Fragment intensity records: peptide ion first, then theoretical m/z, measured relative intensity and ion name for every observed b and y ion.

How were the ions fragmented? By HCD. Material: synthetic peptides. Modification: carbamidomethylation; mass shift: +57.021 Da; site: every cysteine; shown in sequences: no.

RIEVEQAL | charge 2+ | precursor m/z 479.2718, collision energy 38
#1 132.1019/48.0 "y1"
#2 203.1390/16.0 "y2"
#3 270.1924/4.0 "b2"
#4 314.1767/2.0 "b5(2+)"
#5 399.2350/38.0 "b3"
#6 413.7245/2.0 "b7(2+)"
#7 498.3035/51.0 "b4"
#8 627.3461/100.0 "b5"
#9 755.4046/51.0 "b6"
#10 826.4418/11.0 "b7"

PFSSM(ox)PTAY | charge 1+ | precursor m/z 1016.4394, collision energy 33
#1 182.0812/9.0 "y1"
#2 245.1284/46.0 "b2"
#3 332.1605/62.0 "b3"
#4 354.1660/9.0 "y3"
#5 419.1925/34.0 "b4"
#6 451.2187/100.0 "y4"
#7 566.2279/37.0 "b5"
#8 598.2542/9.0 "y5"
#9 835.3655/6.0 "b8"

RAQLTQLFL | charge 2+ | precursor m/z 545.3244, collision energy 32
#1 132.1019/12.0 "y1"
#2 279.1703/35.0 "y2"
#3 285.6715/5.0 "b5(2+)"
#4 349.7008/4.0 "b6(2+)"
#5 356.2041/6.0 "b3"
#6 392.2544/1.0 "y3"
#7 406.2429/5.0 "b7(2+)"
#8 469.2881/12.0 "b4"
#9 570.3358/11.0 "b5"
#10 698.3944/95.0 "b6"
#11 811.4785/100.0 "b7"
#12 958.5469/15.0 "b8"

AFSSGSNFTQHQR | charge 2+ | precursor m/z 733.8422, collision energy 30
#1 175.1190/16.0 "y1"
#2 219.1128/44.0 "b2"
#3 303.1775/32.0 "y2"
#4 306.1448/12.0 "b3"
#5 440.2365/35.0 "y3"
#6 465.7307/8.0 "y7(2+)"
#7 509.2467/9.0 "y8(2+)"
#8 537.7574/21.0 "y9(2+)"
#9 568.2950/21.0 "y4"
#10 581.2734/45.0 "y10(2+)"
#11 624.7894/100.0 "y11(2+)"
#12 669.3427/47.0 "y5"
#13 698.3237/30.0 "y12(2+)"
#14 798.3417/2.0 "b8"
#15 816.4111/32.0 "y6"
#16 930.4540/30.0 "y7"
#17 1017.4861/27.0 "y8"
#18 1074.5076/47.0 "y9"
#19 1161.5396/43.0 "y10"
#20 1164.5068/8.0 "b11"
#21 1248.5715/65.0 "y11"
#22 1292.5654/6.0 "b12"

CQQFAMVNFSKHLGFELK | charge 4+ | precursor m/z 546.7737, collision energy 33
#1 147.1128/54.0 "y1"
#2 260.1969/77.0 "y2"
#3 289.0965/41.0 "b2"
#4 389.2395/5.0 "y3"
#5 417.1551/67.0 "b3"
#6 422.2398/16.0 "y7(2+)"
#7 473.5979/4.0 "y12(3+)"
#8 486.2873/3.0 "y8(2+)"
#9 529.8033/25.0 "y9(2+)"
#10 531.2551/4.0 "b13(3+)"
#11 536.3079/4.0 "y4"
#12 540.9571/3.0 "y14(3+)"
#13 564.2235/66.0 "b4"
#14 593.3293/47.0 "y5"
#15 603.3375/45.0 "y10(2+)"
#16 635.2606/83.0 "b5"
#17 660.3589/100.0 "y11(2+)"
#18 706.4134/35.0 "y6"
#19 709.8932/58.0 "y12(2+)"
#20 766.3011/36.0 "b6"
#21 775.4134/31.0 "y13(2+)"
#22 810.9319/14.0 "y14(2+)"
#23 843.4723/58.0 "y7"
#24 971.5673/11.0 "y8"
#25 1058.5994/24.0 "y9"
#26 1205.6677/5.0 "y10"

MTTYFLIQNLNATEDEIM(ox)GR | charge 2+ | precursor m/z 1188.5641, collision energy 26
#1 175.1190/11.0 "y1"
#2 379.1758/14.0 "y3"
#3 644.2748/19.0 "b5"
#4 736.3294/15.0 "y6"
#5 757.3589/14.0 "b6"
#6 865.3720/13.0 "y7"
#7 870.4430/39.0 "b7"
#8 966.4197/39.0 "y8"
#9 1037.4568/21.0 "y9"
#10 1151.4998/59.0 "y10"
#11 1264.5837/56.0 "y11"
#12 1378.6267/68.0 "y12"
#13 1506.6853/100.0 "y13"
#14 1619.7694/66.0 "y14"
#15 1732.8534/22.0 "y15"

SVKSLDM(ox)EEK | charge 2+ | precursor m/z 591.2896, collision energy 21
#1 147.1128/10.0 "y1"
#2 187.1077/8.0 "b2"
#3 276.1554/19.0 "y2"
#4 315.2027/7.0 "b3"
#5 402.2347/6.0 "b4"
#6 498.2393/100.0 "y8(2+)"
#7 515.3188/3.0 "b5"
#8 547.7736/6.0 "y9(2+)"
#9 552.2334/89.0 "y4"
#10 630.3457/85.0 "b6"
#11 667.2603/13.0 "y5"
#12 780.3444/14.0 "y6"
#13 867.3764/59.0 "y7"
#14 906.4237/20.0 "b8"
#15 995.4714/19.0 "y8"
#16 1035.4663/11.0 "b9"

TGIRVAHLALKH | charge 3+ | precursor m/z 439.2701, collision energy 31
#1 156.0768/100.0 "y1"
#2 159.0764/4.0 "b2"
#3 284.1717/9.0 "y2"
#4 291.1921/7.0 "y5(2+)"
#5 299.6872/2.0 "b6(2+)"
#6 359.7216/6.0 "y6(2+)"
#7 368.2166/61.0 "b7(2+)"
#8 397.2558/7.0 "y3"
#9 424.7587/29.0 "b8(2+)"
#10 428.2616/4.0 "b4"
#11 460.2773/49.0 "b9(2+)"
#12 468.2929/23.0 "y4"
#13 516.8193/9.0 "b10(2+)"
#14 522.8249/5.0 "y9(2+)"
#15 527.3300/3.0 "b5"
#16 579.3669/4.0 "y10(2+)"
#17 580.8668/10.0 "b11(2+)"
#18 581.3770/21.0 "y5"
#19 598.3671/31.0 "b6"
#20 607.8777/9.0 "y11(2+)"
#21 735.4260/30.0 "b7"
#22 848.5101/3.0 "b8"
#23 919.5472/6.0 "b9"
#24 1032.6312/4.0 "b10"

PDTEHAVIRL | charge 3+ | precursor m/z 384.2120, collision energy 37
#1 132.1019/27.8 "y1"
#2 213.0870/25.0 "b2"
#3 288.2030/25.0 "y2"
#4 290.6217/15.3 "b5(2+)"
#5 314.1347/13.9 "b3"
#6 354.7294/30.6 "y6(2+)"
#7 401.2871/30.6 "y3"
#8 443.1772/11.1 "b4"
#9 500.3555/43.1 "y4"
#10 571.3926/100.0 "y5"
#11 708.4515/34.7 "y6"
#12 837.4941/11.1 "y7"

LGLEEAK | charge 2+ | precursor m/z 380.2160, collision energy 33
#1 147.1128/28.0 "y1"
#2 171.1128/46.0 "b2"
#3 218.1499/29.0 "y2"
#4 284.1969/21.0 "b3"
#5 295.1632/2.0 "y5(2+)"
#6 347.1925/11.0 "y3"
#7 476.2351/17.0 "y4"
#8 589.3192/21.0 "y5"
#9 613.3192/3.0 "b6"
#10 646.3406/100.0 "y6"

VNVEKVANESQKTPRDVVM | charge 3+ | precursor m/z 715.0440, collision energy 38
#1 150.0583/21.0 "y1"
#2 214.1186/100.0 "b2"
#3 249.1267/5.0 "y2"
#4 313.1870/19.0 "b3"
#5 442.2296/5.0 "b4"
#6 570.3246/4.0 "b5"
#7 580.8082/4.0 "y10(2+)"
#8 619.3232/3.0 "y5"
#9 663.8542/3.0 "b12(2+)"
#10 669.3930/10.0 "b6"
#11 716.3760/62.0 "y6"
#12 737.8696/15.0 "y13(2+)"
#13 787.4037/14.0 "y14(2+)"
#14 817.4236/45.0 "y7"
#15 851.4512/15.0 "y15(2+)"
#16 898.4685/6.0 "b16(2+)"
#17 915.9725/14.0 "y16(2+)"
#18 945.5186/34.0 "y8"
#19 965.5068/6.0 "y17(2+)"
#20 1073.5771/14.0 "y9"
#21 1160.6093/22.0 "y10"
#22 1289.6519/7.0 "y11"
#23 1403.6947/10.0 "y12"
#24 1474.7318/15.0 "y13"

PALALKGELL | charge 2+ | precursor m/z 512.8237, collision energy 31
#1 132.1019/23.0 "y1"
#2 169.0972/100.0 "b2"
#3 245.1860/13.0 "y2"
#4 282.1812/34.0 "b3"
#5 353.2183/26.0 "b4"
#6 390.7343/10.0 "b8(2+)"
#7 447.2764/10.0 "b9(2+)"
#8 466.3024/14.0 "b5"
#9 559.3450/30.0 "y5"
#10 594.3973/5.0 "b6"
#11 651.4188/4.0 "b7"
#12 672.4291/27.0 "y6"
#13 743.4662/40.0 "y7"
#14 780.4614/19.0 "b8"
#15 856.5502/46.0 "y8"
#16 893.5455/15.0 "b9"
#17 927.5873/34.0 "y9"

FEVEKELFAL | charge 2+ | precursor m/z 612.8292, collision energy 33
#1 132.1019/46.0 "y1"
#2 203.1390/46.0 "y2"
#3 277.1183/100.0 "b2"
#4 350.2074/4.0 "y3"
#5 376.1867/13.0 "b3"
#6 438.2291/2.0 "b7(2+)"
#7 463.2915/1.0 "y4"
#8 505.2293/9.0 "b4"
#9 633.3243/10.0 "b5"
#10 720.4291/14.0 "y6"
#11 762.3668/22.0 "b6"
#12 849.4716/14.0 "y7"
#13 875.4509/32.0 "b7"
#14 948.5400/26.0 "y8"
#15 1022.5193/15.0 "b8"
#16 1077.5826/4.0 "y9"
#17 1093.5564/7.0 "b9"

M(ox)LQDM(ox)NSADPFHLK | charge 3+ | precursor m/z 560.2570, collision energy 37
#1 147.1128/10.0 "y1"
#2 260.1969/13.0 "y2"
#3 261.1267/11.0 "b2"
#4 321.1921/25.0 "y5(2+)"
#5 389.1853/11.0 "b3"
#6 397.2558/33.0 "y3"
#7 504.2122/17.0 "b4"
#8 544.3242/18.0 "y4"
#9 641.3770/100.0 "y5"
#10 651.2477/9.0 "b5"
#11 756.4039/13.0 "y6"
#12 765.2906/3.0 "b6"
#13 827.4410/14.0 "y7"
#14 914.4730/8.0 "y8"